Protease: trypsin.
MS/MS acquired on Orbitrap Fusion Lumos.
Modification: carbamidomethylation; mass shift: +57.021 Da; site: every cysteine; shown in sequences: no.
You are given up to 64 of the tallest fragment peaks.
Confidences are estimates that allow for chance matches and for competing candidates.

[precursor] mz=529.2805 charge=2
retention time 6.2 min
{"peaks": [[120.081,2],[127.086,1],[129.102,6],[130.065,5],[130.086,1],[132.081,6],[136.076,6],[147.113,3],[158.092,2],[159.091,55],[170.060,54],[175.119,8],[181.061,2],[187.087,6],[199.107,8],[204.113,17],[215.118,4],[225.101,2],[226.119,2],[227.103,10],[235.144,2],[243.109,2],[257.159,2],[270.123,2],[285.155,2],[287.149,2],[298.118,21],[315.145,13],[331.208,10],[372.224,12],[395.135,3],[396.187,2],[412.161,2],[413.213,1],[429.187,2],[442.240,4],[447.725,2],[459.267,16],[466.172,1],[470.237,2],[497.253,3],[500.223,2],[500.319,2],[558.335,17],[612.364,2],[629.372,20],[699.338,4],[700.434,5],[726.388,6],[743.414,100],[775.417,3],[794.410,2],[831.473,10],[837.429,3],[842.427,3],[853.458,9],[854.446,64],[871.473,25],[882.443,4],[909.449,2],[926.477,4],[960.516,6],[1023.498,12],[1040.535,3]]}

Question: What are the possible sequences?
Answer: WQNAVQGVR
Confidence: secure, 99%

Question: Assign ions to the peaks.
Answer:
- 175.119: y1
- 331.208: y3
- 459.267: y4
- 558.335: y5
- 629.372: y6
- 743.414: y7
- 871.473: y8
- 315.145: b2
- 429.187: b3
- 500.223: b4
- 158.092: y1-NH3
- 257.159: y2-NH3
- 442.240: y4-NH3
- 726.388: y7-NH3
- 854.446: y8-NH3
- 298.118: b2-NH3
- 412.161: b3-NH3
- 287.149: a2
- 243.109: int(QN)
- 285.155: int(NAV)
- 413.213: int(QNAV)
- 159.091: immonium W

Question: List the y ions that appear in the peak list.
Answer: y1, y3, y4, y5, y6, y7 and y8.